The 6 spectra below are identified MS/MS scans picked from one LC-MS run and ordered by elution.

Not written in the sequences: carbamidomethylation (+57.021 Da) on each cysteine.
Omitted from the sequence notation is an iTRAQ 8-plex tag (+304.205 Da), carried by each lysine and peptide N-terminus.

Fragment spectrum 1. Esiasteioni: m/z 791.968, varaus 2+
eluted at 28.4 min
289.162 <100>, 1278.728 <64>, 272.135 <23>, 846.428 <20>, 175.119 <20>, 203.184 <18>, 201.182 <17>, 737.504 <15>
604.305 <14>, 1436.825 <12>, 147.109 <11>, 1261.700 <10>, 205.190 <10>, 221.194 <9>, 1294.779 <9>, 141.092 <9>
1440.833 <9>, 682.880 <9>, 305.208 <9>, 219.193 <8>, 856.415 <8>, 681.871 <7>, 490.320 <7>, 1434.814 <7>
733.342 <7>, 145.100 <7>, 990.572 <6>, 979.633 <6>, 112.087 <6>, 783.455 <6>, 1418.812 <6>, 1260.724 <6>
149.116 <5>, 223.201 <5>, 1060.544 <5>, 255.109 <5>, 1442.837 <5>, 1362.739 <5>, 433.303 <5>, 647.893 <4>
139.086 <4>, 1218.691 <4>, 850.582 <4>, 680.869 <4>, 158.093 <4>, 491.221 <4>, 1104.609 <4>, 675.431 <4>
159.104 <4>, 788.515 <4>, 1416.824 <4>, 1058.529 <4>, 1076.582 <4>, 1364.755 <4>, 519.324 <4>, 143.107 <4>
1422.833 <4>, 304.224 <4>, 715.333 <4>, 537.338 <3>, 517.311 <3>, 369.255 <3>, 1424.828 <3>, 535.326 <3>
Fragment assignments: 175.119 (y1) | 289.162 (y2) | 491.221 (y4) | 604.305 (y5) | 733.342 (y6) | 846.428 (y7) | 737.504 (b1) | 850.582 (b2) | 979.633 (b3) | 1294.779 (b6) | 647.893 (b6^2) | 158.093 (y1-NH3) | 272.135 (y2-NH3) | 715.333 (y6-H2O) | 783.455 (parent-NH3^2) | 112.087 (R-NH3 immonium)
Ranked matches:
1. KLELSDNR, 99%
Modifications: only the fixed ones
Theoretical neutral mass: 1581.9300 Da
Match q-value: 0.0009

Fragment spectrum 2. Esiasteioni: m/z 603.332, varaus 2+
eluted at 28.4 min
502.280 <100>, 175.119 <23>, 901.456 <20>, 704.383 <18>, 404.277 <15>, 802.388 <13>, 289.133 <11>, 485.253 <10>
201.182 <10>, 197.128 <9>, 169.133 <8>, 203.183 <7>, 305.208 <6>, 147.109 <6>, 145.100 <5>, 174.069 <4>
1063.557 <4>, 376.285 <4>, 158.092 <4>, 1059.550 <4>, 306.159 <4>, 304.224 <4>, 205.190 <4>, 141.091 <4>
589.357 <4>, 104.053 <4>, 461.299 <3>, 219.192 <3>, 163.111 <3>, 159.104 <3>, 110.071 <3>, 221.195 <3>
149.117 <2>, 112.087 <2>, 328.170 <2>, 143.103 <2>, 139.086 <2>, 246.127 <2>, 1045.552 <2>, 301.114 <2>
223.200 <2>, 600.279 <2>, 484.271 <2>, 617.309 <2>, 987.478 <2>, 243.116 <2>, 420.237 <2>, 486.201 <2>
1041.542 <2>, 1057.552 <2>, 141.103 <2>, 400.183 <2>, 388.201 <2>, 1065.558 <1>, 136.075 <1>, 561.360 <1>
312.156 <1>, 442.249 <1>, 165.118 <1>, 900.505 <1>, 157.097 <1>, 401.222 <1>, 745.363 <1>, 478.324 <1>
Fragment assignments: 175.119 (y1) | 306.159 (y2) | 502.280 (y4) | 617.309 (y5) | 745.363 (y6) | 802.388 (y7) | 404.277 (b1) | 461.299 (b2) | 589.357 (b3) | 704.383 (b4) | 900.505 (b6) | 158.092 (y1-NH3) | 289.133 (y2-NH3) | 388.201 (y3-NH3) | 484.271 (y4-H2O) | 485.253 (y4-NH3) | 600.279 (y5-NH3) | 376.285 (a1) | 561.360 (a3) | 169.133 (int(PV-CO)) | 197.128 (int(PV)) | 301.114 (int(GQD)) | 312.156 (int(DPV)) | 328.170 (int(PVM)) | 104.053 (M immonium) | 112.087 (R-NH3 immonium)
Ranked matches:
1. VGQDPVMR, 99%
Modifications: only the fixed ones
Theoretical neutral mass: 1204.6541 Da
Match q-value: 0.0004

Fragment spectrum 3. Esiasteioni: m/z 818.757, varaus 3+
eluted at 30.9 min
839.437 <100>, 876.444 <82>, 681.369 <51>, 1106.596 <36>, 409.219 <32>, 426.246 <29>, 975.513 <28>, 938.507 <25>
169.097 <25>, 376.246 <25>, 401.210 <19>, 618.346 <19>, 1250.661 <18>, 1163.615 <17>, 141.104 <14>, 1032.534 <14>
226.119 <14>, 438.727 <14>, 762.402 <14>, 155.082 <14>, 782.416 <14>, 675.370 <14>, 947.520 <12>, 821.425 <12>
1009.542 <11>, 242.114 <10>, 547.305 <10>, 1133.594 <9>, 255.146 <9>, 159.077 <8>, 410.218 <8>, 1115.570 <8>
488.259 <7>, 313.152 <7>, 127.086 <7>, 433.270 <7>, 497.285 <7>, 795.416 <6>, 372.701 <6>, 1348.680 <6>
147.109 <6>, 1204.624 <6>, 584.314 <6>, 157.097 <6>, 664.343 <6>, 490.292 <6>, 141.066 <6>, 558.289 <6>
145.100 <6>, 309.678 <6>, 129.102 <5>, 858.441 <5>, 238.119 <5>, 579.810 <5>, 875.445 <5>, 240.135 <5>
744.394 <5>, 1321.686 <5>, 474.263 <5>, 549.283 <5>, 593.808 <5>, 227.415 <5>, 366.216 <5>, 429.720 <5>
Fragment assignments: 426.246 (y4) | 497.285 (y5) | 584.314 (y6) | 681.369 (y7) | 782.416 (y8) | 839.437 (y9) | 938.507 (y10) | 1009.542 (y11) | 1106.596 (y12) | 1163.615 (y13) | 1250.661 (y14) | 1321.686 (y15) | 376.246 (b1) | 433.270 (b2) | 490.292 (b3) | 547.305 (b4) | 618.346 (b5) | 675.370 (b6) | 762.402 (b7) | 876.444 (b9) | 975.513 (b10) | 1032.534 (b11) | 1133.594 (b12) | 1204.624 (b13) | 1348.680 (b15) | 255.146 (y2-NH3) | 409.219 (y4-NH3) | 664.343 (y7-NH3) | 821.425 (y9-H2O) | 744.394 (b7-H2O) | 858.441 (b9-H2O) | 1115.570 (b12-H2O) | 947.520 (a10) | 127.086 (int(GP-CO)) | 129.102 (int(GV-CO)) | 141.066 (int(GT-H2O)) | 141.104 (int(PA-CO)) | 155.082 (int(GP)) | 157.097 (int(GV)) | 159.077 (int(GT)) | 169.097 (int(PA)) | 226.119 (int(GPA)) | 242.114 (int(SGP)) | 313.152 (int(ASGP))
Ranked matches:
1. AGGGAGSGGVGTASGPAVGTPSAPGPR, 99%
Modifications: only the fixed ones
Theoretical neutral mass: 2453.2566 Da
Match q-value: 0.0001

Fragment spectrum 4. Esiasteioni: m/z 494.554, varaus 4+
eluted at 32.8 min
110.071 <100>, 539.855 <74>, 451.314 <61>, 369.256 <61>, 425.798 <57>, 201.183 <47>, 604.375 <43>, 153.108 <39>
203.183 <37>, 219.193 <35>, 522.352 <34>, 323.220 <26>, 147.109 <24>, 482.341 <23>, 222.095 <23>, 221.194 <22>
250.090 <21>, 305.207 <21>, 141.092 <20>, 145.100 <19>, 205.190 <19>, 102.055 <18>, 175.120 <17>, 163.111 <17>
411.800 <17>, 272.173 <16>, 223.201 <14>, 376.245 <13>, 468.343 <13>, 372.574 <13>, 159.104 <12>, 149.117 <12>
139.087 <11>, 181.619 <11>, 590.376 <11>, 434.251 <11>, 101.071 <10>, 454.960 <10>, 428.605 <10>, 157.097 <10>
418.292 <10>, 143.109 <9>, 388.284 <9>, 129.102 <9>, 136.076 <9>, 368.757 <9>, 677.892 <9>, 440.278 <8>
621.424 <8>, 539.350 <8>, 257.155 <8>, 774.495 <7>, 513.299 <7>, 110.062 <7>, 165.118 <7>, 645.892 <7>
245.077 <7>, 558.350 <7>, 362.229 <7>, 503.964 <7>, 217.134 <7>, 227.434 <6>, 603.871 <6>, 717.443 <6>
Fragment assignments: 451.314 (y1) | 522.352 (y2) | 621.424 (y3) | 369.256 (b1^2) | 425.798 (b2^2) | 482.341 (b3^2) | 539.855 (b4^2) | 604.375 (b5^2) | 677.892 (b6^2) | 102.055 (E immonium)
Ranked matches:
1. KLIDEM[+15.9949]VAK, 99%
Modifications: oxidation on M6
Theoretical neutral mass: 1974.1952 Da
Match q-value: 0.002
Organism: Capra hircus

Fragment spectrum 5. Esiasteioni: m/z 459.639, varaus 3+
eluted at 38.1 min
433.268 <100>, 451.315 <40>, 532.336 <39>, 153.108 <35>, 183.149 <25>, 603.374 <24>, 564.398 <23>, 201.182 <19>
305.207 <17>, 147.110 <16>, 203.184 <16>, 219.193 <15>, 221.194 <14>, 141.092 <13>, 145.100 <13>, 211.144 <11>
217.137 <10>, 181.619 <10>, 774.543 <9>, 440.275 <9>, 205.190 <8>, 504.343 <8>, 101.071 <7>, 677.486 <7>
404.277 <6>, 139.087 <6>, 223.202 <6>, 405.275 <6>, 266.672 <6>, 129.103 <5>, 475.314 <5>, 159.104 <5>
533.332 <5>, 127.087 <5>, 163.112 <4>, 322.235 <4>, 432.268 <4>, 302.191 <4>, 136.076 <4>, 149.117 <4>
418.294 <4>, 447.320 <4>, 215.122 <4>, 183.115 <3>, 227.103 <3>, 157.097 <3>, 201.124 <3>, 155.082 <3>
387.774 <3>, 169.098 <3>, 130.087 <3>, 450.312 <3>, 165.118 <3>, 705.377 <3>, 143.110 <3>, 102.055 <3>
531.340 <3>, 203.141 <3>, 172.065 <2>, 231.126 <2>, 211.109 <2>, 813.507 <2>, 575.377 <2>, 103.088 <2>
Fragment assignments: 451.315 (y1) | 564.398 (y2) | 677.486 (y3) | 774.543 (y4) | 387.774 (y4^2) | 433.268 (b1) | 532.336 (b2) | 603.374 (b3) | 813.507 (b5) | 405.275 (a1) | 504.343 (a2) | 575.377 (a3) | 169.098 (int(AP)) | 183.149 (int(PL-CO)) | 211.144 (int(PL)) | 101.071 (Q immonium)
Ranked matches:
1. QVAPLLK, 99%
Modifications: only the fixed ones
Theoretical neutral mass: 1375.9012 Da
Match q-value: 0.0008

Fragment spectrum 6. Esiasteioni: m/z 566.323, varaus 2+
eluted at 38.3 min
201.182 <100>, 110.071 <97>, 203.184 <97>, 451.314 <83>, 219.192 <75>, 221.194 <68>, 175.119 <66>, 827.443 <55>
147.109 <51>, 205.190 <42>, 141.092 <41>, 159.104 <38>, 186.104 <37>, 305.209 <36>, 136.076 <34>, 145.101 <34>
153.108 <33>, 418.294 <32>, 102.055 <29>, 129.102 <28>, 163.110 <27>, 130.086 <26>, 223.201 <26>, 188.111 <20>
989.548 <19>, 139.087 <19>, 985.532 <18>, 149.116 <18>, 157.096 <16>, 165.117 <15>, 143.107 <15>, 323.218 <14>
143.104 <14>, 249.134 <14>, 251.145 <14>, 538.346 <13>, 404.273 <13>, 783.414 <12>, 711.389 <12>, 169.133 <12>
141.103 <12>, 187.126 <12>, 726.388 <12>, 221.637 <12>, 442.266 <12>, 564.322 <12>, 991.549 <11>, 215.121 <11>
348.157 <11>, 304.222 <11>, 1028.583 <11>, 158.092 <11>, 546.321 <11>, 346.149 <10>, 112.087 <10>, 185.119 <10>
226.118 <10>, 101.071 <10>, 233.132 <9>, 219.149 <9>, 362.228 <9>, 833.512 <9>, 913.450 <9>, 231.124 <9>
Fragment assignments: 175.119 (y1) | 726.388 (y6) | 564.322 (b3) | 711.389 (b4) | 158.092 (y1-NH3) | 546.321 (b3-H2O) | 112.087 (R-NH3 immonium)
Ranked matches:
1. TGTFFVR, 90%
Modifications: only the fixed ones
Theoretical neutral mass: 1130.6391 Da
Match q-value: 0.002
Organism: Capra hircus

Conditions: The origin of the sample is Capra hircus. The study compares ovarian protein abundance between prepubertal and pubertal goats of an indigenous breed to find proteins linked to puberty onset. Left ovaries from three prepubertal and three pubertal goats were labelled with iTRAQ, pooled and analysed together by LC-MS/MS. The sample: strain: Anhui white goat; material: ovary; itraq mix: prepubertal and pubertal ovaries. The digest was prepared with trypsin. Instrument | Q Exactive HF.